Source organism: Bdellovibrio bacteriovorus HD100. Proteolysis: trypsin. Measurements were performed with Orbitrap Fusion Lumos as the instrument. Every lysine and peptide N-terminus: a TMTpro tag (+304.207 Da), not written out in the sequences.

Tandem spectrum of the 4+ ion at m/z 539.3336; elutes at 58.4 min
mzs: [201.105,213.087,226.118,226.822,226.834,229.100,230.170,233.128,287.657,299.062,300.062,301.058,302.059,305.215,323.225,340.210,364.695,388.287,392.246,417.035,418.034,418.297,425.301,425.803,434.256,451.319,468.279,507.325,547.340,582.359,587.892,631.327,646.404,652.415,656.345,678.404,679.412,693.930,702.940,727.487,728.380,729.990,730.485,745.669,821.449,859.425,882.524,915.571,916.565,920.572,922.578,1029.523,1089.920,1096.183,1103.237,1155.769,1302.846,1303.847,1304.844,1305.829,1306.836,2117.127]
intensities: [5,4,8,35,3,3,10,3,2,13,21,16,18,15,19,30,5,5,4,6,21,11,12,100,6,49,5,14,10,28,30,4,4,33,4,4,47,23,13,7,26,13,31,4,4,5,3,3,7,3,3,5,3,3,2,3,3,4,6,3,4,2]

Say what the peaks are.
y1 at 451.319 | y2 at 582.359 | y3 at 679.412 | y3 2+ at 340.210 | b1 at 418.297 | b2 2+ at 425.803 | b5 2+ at 587.892 | b6 2+ at 652.415 | b7 2+ at 702.940 | b7-H2O 2+ at 693.930 | internal-PM-CO at 201.105 | internal-PQ at 226.118 | internal-PM at 229.100 | cleaved tag at 305.215

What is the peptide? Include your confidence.
  IKPQVETAPMK | near certain, 99%

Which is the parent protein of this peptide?
Putative alcohol dehydrogenase I (adh, Q6MJG4), residues 300 to 310.

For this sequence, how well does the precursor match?
The calculated m/z comes out at 539.3339, for an error of -0.5 ppm.